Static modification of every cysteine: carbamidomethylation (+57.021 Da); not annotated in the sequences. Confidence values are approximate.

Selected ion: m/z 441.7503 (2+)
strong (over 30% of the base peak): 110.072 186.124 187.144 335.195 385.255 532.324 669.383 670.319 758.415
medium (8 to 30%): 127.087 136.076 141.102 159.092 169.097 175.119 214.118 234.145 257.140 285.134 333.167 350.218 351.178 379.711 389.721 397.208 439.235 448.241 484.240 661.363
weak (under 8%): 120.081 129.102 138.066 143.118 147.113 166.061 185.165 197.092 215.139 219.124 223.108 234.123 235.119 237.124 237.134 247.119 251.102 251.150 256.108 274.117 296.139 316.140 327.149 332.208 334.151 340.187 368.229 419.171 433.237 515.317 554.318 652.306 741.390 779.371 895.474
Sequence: NVHFPLR
Confidence in the match: 95%
Modified residues: none
Calculated monoisotopic mass: 881.4872 Da
Explained intensity: 51%
Bonds covered: 4 of 6
Organism: Phaffia rhodozyma
Measured neutral mass: 881.486 Da
Order taken from the database: N1-V2, P5-L6
Marked peaks:
a2	186.124
y4	532.324
imm H	110.072
y5^2+	335.195
y5	669.383
y3	385.255
y1	175.119
int HF	285.134
b3-H2O	333.167
b2	214.118
int HF-CO	257.140
b3	351.178
y3-NH3	368.229
b2-NH3	197.092
b3-NH3	334.151
precursor-NH3^2+	433.237
int VH	237.134
imm F	120.081

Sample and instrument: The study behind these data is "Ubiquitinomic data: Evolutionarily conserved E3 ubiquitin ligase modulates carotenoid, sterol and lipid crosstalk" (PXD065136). Taxonomy: Phaffia rhodozyma. Conditions of this sample: strain: CBS 6938; material: cells; time: 12 h culture; extract: K-ε-GG ubiquitin remnant peptide enrichment. The peptides result from digestion with trypsin. MS instrument: Q Exactive HF-X | fragmentation: HCD.